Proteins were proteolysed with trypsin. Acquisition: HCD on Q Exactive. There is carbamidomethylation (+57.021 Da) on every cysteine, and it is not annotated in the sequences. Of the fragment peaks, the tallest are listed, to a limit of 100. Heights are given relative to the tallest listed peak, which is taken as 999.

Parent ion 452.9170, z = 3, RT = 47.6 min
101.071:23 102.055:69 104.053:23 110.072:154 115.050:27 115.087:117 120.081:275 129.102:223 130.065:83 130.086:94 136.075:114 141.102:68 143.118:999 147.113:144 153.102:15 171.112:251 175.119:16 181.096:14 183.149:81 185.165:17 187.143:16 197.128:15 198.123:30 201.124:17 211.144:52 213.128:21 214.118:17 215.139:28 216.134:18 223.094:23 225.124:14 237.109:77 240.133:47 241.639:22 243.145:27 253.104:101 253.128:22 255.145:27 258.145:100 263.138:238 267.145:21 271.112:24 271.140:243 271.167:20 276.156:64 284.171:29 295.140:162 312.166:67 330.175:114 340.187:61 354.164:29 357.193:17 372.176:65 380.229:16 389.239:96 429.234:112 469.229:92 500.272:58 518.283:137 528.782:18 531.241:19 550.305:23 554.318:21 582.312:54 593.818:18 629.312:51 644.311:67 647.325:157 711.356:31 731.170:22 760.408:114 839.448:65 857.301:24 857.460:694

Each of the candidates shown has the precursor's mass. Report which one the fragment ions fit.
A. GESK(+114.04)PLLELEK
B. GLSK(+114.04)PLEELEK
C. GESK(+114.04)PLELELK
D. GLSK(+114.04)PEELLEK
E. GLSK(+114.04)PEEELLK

Option B: GLSK(+114.04)PLEELEK.

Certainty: secure, 99%
Identified fragments:
- 102.055: E immonium
- 129.102: y1-H2O
- 130.086: y1-NH3
- 143.118: a2
- 147.113: y1
- 153.102: b2-H2O
- 171.112: b2
- 183.149: internal PL-CO
- 201.124: internal LS
- 211.144: internal PL
- 240.133: b3-H2O
- 241.639: b4-H2O 2+
- 258.145: b3
- 276.156: y2
- 312.166: internal SK(+114.04)-H2O
- 330.175: internal SK(+114.04)
- 340.187: internal PLE
- 354.164: internal LEE-H2O
- 372.176: internal LEE
- 389.239: y3
- 429.234: y7 2+
- 469.229: internal PLEE
- 500.272: y4-H2O
- 518.283: y4
- 550.305: y8 2+
- 582.312: internal PLEEL
- 593.818: y9 2+
- 629.312: y5-H2O
- 647.325: y5
- 711.356: internal PLEELE
- 760.408: y6
- 857.460: y7